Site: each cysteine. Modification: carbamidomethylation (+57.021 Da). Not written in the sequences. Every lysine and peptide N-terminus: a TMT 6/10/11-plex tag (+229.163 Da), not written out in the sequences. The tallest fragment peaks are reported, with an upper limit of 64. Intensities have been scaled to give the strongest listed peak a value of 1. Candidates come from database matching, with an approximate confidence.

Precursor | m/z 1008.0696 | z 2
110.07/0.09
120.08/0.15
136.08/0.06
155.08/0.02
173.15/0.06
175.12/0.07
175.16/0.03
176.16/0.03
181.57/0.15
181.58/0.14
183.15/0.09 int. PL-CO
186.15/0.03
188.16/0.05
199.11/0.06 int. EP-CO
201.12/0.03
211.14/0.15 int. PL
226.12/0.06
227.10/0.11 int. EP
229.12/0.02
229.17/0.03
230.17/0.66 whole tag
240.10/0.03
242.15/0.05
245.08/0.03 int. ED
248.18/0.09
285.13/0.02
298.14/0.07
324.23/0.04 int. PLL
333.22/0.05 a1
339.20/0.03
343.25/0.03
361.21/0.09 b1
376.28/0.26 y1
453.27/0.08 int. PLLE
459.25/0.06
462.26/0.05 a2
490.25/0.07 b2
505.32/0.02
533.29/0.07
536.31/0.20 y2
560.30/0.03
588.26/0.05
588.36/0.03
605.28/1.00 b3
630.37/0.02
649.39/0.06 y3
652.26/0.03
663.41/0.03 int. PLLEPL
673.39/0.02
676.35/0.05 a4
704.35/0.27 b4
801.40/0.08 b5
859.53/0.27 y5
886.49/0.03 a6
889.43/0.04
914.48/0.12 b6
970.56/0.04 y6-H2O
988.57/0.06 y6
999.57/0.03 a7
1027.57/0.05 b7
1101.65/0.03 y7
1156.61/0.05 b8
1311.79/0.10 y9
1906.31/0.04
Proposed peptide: MEDVPLLEPLICK
Probability correct: 0.99
PTMs: only the fixed ones
Precursor neutral mass: 2014.125 Da

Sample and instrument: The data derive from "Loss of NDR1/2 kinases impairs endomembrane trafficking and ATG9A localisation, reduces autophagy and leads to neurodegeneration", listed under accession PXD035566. Species: Mus musculus. The protease here was trypsin. MS instrument: Orbitrap Eclipse | fragmentation: HCD.